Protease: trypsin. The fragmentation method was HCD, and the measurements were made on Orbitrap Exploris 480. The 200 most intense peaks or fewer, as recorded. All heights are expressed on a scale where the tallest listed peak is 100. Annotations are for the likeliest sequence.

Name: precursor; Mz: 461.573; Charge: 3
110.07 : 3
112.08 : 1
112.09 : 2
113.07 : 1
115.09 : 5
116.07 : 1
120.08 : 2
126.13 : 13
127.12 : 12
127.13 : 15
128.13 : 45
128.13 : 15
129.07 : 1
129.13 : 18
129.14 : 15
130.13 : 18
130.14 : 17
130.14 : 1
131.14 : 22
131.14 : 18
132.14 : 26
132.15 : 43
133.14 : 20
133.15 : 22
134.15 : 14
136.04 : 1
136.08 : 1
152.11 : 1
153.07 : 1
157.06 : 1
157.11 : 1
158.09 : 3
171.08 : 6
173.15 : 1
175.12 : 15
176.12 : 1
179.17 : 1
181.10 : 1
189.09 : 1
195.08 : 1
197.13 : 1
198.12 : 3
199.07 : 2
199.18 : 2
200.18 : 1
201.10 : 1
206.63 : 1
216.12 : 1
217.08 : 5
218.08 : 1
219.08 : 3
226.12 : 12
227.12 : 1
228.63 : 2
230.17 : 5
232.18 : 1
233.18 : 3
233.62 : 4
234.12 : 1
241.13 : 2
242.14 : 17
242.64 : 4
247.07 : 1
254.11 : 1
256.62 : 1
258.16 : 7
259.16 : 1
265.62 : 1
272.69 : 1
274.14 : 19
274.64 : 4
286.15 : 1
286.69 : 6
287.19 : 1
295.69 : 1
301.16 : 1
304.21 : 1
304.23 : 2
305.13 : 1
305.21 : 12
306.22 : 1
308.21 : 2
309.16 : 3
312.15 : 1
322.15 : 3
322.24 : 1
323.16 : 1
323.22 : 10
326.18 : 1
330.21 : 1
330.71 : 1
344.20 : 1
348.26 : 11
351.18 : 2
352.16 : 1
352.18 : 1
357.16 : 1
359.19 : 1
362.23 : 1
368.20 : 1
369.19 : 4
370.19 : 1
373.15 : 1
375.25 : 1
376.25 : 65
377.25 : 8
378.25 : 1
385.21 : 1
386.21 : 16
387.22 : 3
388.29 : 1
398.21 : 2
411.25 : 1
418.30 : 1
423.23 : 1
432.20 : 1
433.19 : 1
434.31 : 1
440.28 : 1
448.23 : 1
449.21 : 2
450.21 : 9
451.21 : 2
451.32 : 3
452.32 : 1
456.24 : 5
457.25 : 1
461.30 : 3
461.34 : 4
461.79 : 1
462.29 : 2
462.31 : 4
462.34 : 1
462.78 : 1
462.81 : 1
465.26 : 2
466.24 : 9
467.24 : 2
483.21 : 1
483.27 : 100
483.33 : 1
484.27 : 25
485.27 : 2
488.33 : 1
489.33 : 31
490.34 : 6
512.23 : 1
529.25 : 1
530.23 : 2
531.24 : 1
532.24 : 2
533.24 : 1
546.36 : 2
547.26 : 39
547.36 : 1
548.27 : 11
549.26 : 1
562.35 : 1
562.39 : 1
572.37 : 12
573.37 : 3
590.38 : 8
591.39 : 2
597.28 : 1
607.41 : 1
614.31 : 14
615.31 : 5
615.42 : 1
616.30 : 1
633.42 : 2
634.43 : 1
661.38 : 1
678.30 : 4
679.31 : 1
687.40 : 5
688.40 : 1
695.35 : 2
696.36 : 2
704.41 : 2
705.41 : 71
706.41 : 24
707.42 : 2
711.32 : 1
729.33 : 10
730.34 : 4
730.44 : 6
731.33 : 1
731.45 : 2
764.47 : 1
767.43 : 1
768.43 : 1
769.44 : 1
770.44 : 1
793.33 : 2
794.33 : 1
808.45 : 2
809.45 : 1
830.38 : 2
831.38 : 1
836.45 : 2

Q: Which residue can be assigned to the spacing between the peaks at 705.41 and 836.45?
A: A difference of 131.04 is observed; it matches methionine (M), residue mass 131.04.

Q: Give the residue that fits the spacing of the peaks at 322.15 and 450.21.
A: The gap is 128.06, which matches glutamine (Q), residue mass 128.06.

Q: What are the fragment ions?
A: 175.12 [y1], 322.15 [y2], 450.21 [y3], 547.26 [y4], 274.14 [y4++], 678.30 [y5], 793.33 [y6], 376.25 [b1], 489.33 [b2], 590.38 [b3], 705.41 [b4], 836.45 [b5], 157.11 [y1-H2O], 158.09 [y1-NH3], 258.16 [y2-CH4SO], 305.13 [y2-NH3], 153.07 [y2-NH3++], 386.21 [y3-CH4SO], 432.20 [y3-H2O], 433.19 [y3-NH3], 483.27 [y4-CH4SO], 529.25 [y4-H2O], 530.23 [y4-NH3], 242.14 [y4-CH4SO++], 265.62 [y4-NH3++], 614.31 [y5-CH4SO], 729.33 [y6-CH4SO], 830.38 [y7-CH4SO], 572.37 [b3-H2O], 687.40 [b4-H2O], 348.26 [a1], 562.39 [a3], 808.45 [a5], 189.09 [int(TD-CO)], 198.12 [int(PQ-CO)], 199.07 [int(TD-H2O)], 217.08 [int(TD)], 219.08 [int(DM-CO)], 226.12 [int(PQ)], 247.07 [int(DM)], 357.16 [int(MPQ)], 373.15 [int(PQM(ox))], 112.09 [imm R-NH3], 305.21 [whole tag], 126.13 [tag reporter], 127.12 [tag reporter], 127.13 [tag reporter], 128.13 [tag reporter], 128.13 [tag reporter], 129.13 [tag reporter], 129.14 [tag reporter], 130.13 [tag reporter], 130.14 [tag reporter], 130.14 [tag reporter], 131.14 [tag reporter], 131.14 [tag reporter], 132.14 [tag reporter], 132.15 [tag reporter], 133.14 [tag reporter], 133.15 [tag reporter], 134.15 [tag reporter], 176.12 [y1 isotope], 218.08 [int(TD) isotope], 227.12 [int(PQ) isotope], 242.64 [y4-CH4SO++ isotope], 259.16 [y2-CH4SO isotope], 274.64 [y4++ isotope], 306.22 [whole tag isotope], 323.16 [y2 isotope], 377.25 [b1 isotope], 378.25 [b1 2nd isotope], 387.22 [y3-CH4SO isotope], 451.21 [y3 isotope], 484.27 [y4-CH4SO isotope], 485.27 [y4-CH4SO 2nd isotope], 490.34 [b2 isotope], 531.24 [y4-NH3 isotope], 548.27 [y4 isotope], 573.37 [b3-H2O isotope], 591.39 [b3 isotope], 615.31 [y5-CH4SO isotope], 679.31 [y5 isotope], 688.40 [b4-H2O isotope], 706.41 [b4 isotope], 707.42 [b4 2nd isotope], 730.34 [y6-CH4SO isotope], 794.33 [y6 isotope], 831.38 [y7-CH4SO isotope]

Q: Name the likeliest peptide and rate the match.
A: (tmtpro)-ALTDMPQM(ox)R
ID confidence: 99%

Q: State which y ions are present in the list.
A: y1, y2, y3, y4, y5 and y6.

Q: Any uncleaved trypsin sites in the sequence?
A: Zero missed sites.

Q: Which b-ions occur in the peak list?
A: b1, b2, b3, b4 and b5.